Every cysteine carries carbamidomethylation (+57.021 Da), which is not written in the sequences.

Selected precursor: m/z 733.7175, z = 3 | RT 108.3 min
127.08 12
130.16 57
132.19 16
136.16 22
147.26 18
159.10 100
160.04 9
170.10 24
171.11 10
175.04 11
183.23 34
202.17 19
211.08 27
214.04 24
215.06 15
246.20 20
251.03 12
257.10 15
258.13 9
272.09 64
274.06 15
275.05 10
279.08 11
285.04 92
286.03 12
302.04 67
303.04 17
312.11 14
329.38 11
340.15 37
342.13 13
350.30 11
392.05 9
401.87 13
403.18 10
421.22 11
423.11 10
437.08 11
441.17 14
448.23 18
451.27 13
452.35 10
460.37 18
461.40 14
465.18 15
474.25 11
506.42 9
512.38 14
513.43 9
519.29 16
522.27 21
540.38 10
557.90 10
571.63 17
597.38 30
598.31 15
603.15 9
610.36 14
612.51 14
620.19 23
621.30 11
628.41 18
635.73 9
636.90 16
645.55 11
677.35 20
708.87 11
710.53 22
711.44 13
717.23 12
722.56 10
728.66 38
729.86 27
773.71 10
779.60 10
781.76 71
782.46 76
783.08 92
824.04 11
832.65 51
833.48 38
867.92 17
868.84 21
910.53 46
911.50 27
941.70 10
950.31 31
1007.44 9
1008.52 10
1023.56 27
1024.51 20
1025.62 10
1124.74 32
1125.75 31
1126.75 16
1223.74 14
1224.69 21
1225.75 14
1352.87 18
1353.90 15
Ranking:
#1 WDYATPIEVTLEALHDVVK	99%
Formula: C102H155N23O31
Calculated mass: 2198.1259 Da
Precursor mass error: +2.2 ppm
Order not fixed by the main ion series: T5-I7, E12-A13, D16-V17
Annotated peaks:
m/z 130.16: y1-NH3
m/z 136.16: imm Y
m/z 147.26: y1
m/z 159.10: imm W
m/z 246.20: y2
m/z 274.06: a2
m/z 302.04: b2
m/z 460.37: y4
m/z 465.18: b3
m/z 512.38: y9++
m/z 597.38: y5
m/z 598.31: y5 isotope
m/z 612.51: y11++
m/z 645.55: b11++
m/z 710.53: y6
m/z 711.44: y6 isotope
m/z 781.76: y14++ or y7
m/z 832.65: y15++
m/z 910.53: y8
m/z 911.50: y8 isotope
m/z 1007.44: y18++
m/z 1023.56: y9
m/z 1024.51: y9 isotope
m/z 1124.74: y10
m/z 1223.74: y11
m/z 1352.87: y12
m/z 1353.90: y12 isotope

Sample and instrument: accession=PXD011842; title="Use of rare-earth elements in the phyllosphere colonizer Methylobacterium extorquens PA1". Source organism: Methylorubrum extorquens PA1. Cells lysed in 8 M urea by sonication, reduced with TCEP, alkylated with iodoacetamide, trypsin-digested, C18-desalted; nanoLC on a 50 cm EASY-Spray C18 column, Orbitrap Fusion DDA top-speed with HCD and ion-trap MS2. Experimental condition: strain: PA1; material: bacterial cells. Proteolytic enzyme: trypsin. Mass spectrometer: Orbitrap Fusion. Fragmentation method: HCD. Low-resolution MS/MS; allow 0.5 m/z on fragment masses.